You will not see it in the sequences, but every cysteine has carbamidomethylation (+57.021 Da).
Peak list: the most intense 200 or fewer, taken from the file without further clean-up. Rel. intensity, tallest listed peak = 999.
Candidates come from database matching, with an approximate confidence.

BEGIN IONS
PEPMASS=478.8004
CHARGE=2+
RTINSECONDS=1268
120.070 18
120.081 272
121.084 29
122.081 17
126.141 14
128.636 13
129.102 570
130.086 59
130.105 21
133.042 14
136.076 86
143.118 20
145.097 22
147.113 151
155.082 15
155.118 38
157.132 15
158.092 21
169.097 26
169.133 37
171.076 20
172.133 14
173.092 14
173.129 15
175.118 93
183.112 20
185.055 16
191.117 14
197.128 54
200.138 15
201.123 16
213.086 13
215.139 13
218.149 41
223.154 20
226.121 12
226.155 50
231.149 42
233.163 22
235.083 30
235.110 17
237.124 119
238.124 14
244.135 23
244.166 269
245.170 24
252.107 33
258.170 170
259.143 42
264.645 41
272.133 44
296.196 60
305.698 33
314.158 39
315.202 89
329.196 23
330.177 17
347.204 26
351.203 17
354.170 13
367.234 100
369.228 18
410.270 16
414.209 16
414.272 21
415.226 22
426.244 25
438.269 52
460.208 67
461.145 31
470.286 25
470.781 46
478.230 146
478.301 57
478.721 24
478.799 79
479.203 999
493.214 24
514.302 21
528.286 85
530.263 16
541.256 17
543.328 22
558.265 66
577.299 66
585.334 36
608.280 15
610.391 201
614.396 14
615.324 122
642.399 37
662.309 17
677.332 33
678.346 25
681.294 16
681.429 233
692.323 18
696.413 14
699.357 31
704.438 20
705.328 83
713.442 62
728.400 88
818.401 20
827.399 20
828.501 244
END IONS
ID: KFAPVVAPK 99%
Elemental formula: C47H77N11O10
Neutral mass: 955.586 Da
Fragment ions: 120.081 [imm(F)], 121.084 [imm(F) isotope], 129.102 [y1-H2O], 130.086 [y1-NH3], 130.105 [y1-H2O isotope], 147.113 [y1], 226.155 [y2-H2O], 244.166 [y2], 245.170 [y2 isotope], 259.143 [b2-NH3], 296.196 [internal PVV], 305.698 [y6 2+], 315.202 [y3], 329.196 [b3-H2O], 330.177 [b3-NH3], 347.204 [b3], 367.234 [internal APVV], 414.272 [y4], 426.244 [b4-H2O], 470.286 [precursor-NH3 2+], 478.799 [precursor 2+], 543.328 [b5], 610.391 [y6], 642.399 [b6], 681.429 [y7], 696.413 [b7-NH3], 713.442 [b7], 828.501 [y8]

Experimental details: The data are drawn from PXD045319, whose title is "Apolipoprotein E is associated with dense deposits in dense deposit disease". Sampled organism(s): Homo sapiens. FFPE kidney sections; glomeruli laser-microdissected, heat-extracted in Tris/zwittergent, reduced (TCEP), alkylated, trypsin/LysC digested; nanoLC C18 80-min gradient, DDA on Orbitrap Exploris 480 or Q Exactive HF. Conditions of this sample: material: laser-microdissected glomeruli (FFPE kidney biopsy). The proteins had been digested by trypsin.